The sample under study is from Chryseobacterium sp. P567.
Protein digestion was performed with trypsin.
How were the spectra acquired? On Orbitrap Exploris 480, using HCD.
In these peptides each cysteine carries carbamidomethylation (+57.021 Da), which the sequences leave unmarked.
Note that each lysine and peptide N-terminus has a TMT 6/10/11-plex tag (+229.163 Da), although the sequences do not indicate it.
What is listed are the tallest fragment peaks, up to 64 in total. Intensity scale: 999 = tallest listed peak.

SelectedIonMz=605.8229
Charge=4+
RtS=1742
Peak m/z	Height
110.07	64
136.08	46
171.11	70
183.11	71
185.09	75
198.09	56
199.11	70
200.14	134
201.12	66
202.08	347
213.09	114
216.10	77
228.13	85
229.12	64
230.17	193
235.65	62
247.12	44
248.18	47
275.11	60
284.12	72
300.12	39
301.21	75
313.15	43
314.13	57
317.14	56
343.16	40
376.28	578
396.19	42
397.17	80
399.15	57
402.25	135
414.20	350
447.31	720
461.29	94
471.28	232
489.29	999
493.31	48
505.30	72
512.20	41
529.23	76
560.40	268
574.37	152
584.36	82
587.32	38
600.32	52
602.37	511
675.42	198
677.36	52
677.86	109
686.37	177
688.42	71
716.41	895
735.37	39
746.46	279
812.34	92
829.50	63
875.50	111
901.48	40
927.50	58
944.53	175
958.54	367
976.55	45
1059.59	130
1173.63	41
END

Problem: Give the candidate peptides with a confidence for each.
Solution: ATSINIDPTNMTEQDIAK [99%]

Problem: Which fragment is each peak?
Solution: 171.11 [internal PT-CO]; 183.11 [internal SI-H2O]; 185.09 [internal DP-CO]; 198.09 [internal TN-H2O]; 199.11 [internal PT]; 200.14 [internal IN-CO]; 201.12 [internal SI]; 213.09 [internal DP]; 216.10 [internal TN]; 228.13 [internal IN]; 229.12 [internal ID]; 230.17 [whole tag]; 301.21 [b1]; 313.15 [internal PTN]; 314.13 [internal DPT]; 343.16 [internal NID]; 376.28 [y1]; 402.25 [b2]; 447.31 [y2]; 461.29 [a3]; 471.28 [b3-H2O]; 489.29 [b3]; 560.40 [y3]; 574.37 [a4]; 584.36 [b4-H2O]; 602.37 [b4]; 675.42 [y4]; 688.42 [a5]; 716.41 [b5]; 829.50 [b6]; 927.50 [b7-NH3]; 944.53 [b7]

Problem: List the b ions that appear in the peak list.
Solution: b1, b2, b3, b4, b5, b6 and b7.

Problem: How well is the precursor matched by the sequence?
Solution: Theoretical m/z 605.8240; mass error -1.9 ppm.

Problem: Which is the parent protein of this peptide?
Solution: LemA family protein (QX233_13665, A0AAJ1VN67, Chryseobacterium gambrini), residues 87 to 104 (other genes whose proteins hold it: 2).

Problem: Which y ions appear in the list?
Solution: y1, y2, y3 and y4.